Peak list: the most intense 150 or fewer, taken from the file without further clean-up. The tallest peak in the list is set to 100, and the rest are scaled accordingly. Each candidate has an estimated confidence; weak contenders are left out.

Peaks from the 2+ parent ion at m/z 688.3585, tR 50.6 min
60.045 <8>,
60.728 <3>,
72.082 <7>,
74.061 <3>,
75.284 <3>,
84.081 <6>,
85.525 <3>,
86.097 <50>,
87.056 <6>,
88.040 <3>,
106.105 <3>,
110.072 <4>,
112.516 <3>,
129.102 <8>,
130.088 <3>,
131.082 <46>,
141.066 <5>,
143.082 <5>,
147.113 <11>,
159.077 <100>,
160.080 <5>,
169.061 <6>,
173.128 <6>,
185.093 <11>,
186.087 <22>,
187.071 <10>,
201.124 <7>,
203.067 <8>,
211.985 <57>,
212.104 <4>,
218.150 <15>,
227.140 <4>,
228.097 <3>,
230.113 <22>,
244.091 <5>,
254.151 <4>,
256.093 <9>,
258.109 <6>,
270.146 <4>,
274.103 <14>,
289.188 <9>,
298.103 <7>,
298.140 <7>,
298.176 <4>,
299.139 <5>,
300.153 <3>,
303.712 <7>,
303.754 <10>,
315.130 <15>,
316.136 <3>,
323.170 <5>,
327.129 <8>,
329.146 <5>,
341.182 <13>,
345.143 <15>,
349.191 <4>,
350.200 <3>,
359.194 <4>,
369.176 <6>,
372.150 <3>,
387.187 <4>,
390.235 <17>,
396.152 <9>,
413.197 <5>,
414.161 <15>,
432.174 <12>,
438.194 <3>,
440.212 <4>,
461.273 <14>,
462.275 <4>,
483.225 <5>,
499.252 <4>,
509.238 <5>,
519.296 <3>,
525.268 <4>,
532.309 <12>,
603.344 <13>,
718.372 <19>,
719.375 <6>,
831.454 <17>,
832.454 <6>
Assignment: SAADSIIDAAATAAK (99%)
Mods: none; Mass error: +2.5 ppm; Bonds covered: 13 of 14; Protein: Exopolysaccharide export protein/domain GumC/Wzc1 (GumC) (R53137_KAKDMLNK_00104, A0ABN9YNG7); Residues: 3301-3315; Species: Fructobacillus tropaeoli
Matched peaks: 159.08 b2; 86.10 L/I immonium; 131.08 a2; 230.11 b3; 718.37 y8; 390.24 y4; 831.45 y9; 218.15 y2; 345.14 b4; 414.16 b5-H2O; 461.27 y5; 274.10 ADS internal; 603.34 y7; 532.31 y6; 432.17 b5; 147.11 y1; 187.07 AD internal; 256.09 ADS-H2O internal; 289.19 y3; 327.13 b4-H2O; 129.10 y1-H2O; 60.05 a1; 203.07 DS internal; 201.12 y2-NH3; 719.38 y8 iso1; 258.11 AAD internal; 832.45 y9 iso1; 84.08 K-NH3 immonium; 143.08 AA internal; 160.08 b2 iso1; 141.07 b2-H2O; 329.15 DAAA internal; 462.28 y5 iso1; 212.10 b3-H2O; 387.19 ADSI internal; 88.04 D immonium; 130.09 y1-NH3; 74.06 T immonium

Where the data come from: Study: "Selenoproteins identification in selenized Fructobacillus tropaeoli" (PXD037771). Sample species: Fructobacillus tropaeoli. Recorded for this sample: strain: CRL 2034; material: cell-free extract; medium: MRSf; time: 24 h growth; extract: size-exclusion chromatography selenium peak fraction, trypsin digest. Cleavage enzyme: trypsin. These are HCD spectra acquired on Q Exactive HF.